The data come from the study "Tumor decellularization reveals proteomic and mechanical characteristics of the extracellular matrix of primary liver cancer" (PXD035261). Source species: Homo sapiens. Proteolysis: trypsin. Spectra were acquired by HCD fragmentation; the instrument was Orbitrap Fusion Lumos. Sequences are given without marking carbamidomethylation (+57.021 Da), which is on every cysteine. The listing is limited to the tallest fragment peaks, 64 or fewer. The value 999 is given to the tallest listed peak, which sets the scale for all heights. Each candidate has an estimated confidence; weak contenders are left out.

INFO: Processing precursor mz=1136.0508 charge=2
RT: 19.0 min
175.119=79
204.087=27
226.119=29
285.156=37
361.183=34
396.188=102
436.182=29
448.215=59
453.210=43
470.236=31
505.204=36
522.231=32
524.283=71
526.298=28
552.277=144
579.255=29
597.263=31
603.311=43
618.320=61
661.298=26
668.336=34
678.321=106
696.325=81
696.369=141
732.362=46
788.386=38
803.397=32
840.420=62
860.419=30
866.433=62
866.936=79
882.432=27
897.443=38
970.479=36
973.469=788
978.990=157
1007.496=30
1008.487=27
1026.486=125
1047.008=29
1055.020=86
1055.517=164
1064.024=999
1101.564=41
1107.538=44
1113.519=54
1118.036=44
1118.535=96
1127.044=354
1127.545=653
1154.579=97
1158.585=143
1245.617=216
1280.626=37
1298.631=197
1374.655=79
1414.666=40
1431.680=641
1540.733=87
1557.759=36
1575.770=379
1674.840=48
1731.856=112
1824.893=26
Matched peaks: no assignments
Peptide candidates: no reliable match
Neutral mass: 2270.087 Da